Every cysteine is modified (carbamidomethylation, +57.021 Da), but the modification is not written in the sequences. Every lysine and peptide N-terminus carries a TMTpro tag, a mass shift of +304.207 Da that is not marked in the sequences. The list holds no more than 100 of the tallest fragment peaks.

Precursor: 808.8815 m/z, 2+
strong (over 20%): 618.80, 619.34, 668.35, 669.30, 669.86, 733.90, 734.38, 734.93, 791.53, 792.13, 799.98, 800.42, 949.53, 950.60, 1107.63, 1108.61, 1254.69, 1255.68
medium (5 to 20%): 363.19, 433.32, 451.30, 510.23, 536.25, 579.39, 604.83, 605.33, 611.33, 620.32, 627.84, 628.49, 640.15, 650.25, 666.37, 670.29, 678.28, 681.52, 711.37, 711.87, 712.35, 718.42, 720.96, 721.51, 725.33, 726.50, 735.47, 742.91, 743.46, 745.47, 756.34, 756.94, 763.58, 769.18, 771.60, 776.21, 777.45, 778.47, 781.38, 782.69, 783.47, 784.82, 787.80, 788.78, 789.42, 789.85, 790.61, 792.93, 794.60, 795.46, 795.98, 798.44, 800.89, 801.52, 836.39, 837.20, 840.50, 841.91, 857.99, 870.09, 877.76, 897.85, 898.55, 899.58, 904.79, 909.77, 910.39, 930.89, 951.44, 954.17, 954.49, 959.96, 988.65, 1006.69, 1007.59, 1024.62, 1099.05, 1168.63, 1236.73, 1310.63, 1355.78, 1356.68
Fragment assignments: 363.19 is y3; 510.23 is y4; 611.33 is y5; 668.35 is y6; 781.38 is y7; 1024.62 is y9; 433.32 is b1; 721.51 is b3; 836.39 is b4; 949.53 is b5; 1006.69 is b6; 1107.63 is b7; 1254.69 is b8; 1355.78 is b9; 650.25 is y6-H2O; 1236.73 is b8-H2O; 799.98 is precursor-H2O++; 837.20 is b4 M+1; 950.60 is b5 M+1; 1108.61 is b7 M+1; 1255.68 is b8 M+1; 1356.68 is b9 M+1
Best hit: QCQDLGTFTEN, confident
Monoisotopic mass: 1615.7473 Da
Mass error: +0.7 ppm
Matched intensity: 33%
Peptide ends: one end was not made by the enzyme
Order not fixed by the main ion series: E10-N11

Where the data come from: The biological source of the sample is Macaca mulatta. Recorded for this sample: run type: fraction series; material: seminal fluid; mixed conditions: pre-THC, moderate THC, heavy THC and post-discontinuation samples plus pooled reference. Digest: trypsin. Measured on Orbitrap Fusion. Fragment m/z values are accurate only to about 0.5.